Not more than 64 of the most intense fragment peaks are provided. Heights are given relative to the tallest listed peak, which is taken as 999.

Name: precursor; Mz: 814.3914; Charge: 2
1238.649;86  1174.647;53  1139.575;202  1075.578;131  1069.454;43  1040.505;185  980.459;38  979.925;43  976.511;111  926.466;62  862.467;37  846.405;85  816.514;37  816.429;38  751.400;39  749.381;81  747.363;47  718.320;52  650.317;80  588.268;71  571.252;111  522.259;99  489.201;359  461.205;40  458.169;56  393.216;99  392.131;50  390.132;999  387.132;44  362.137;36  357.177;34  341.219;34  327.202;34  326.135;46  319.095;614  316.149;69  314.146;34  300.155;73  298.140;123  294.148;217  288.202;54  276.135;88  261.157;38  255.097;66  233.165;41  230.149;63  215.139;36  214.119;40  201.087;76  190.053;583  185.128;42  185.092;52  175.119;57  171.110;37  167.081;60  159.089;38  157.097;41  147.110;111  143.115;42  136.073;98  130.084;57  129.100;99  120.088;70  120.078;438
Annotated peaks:
147.110 → y(1)+
294.148 → y(2)+
393.216 → y(3)+
522.259 → y(4)+
650.317 → y(5)+
926.466 → y(7)+
1040.505 → y(8)+
1139.575 → y(9)+
1238.649 → y(10)+
190.053 → b(1)+
319.095 → b(2)+
390.132 → b(3)+
489.201 → b(4)+
588.268 → b(5)+
230.149 → y(2)-CH4SO+
749.381 → y(6)-CH4SO+
862.467 → y(7)-CH4SO+
976.511 → y(8)-CH4SO+
1075.578 → y(9)-CH4SO+
1174.647 → y(10)-CH4SO+
255.097 → b(2)-CH4SO+
326.135 → b(3)-CH4SO+
751.400 → b(7)-CH4SO+
362.137 → a(3)+
461.205 → a(4)+
201.087 → internal EA
214.119 → internal VN
300.155 → internal EAV
327.202 → internal VNL
357.177 → internal QEV
136.073 → immonium Y
Plausible peptides: {"[Acetyl]-M[Oxidation]EAVVNLYQEVM[Oxidation]K": "99%"}
Error: +3.0 ppm
Cleavages seen: 11 of 12
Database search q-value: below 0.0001
Protein: Very long chain fatty acid elongase 1 (ELOVL1, Q9BW60)
Position in protein: 1-13
Order not fixed by the main ion series: L7-Y8

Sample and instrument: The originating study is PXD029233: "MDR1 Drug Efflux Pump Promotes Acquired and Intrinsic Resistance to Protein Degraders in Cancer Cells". Derived from Homo sapiens. Sample conditions: strain: SUM159; material: cancer cells; resistance: MZ1-resistant; extract: total proteome. The proteins were cleaved with trypsin. Acquired with HCD fragmentation.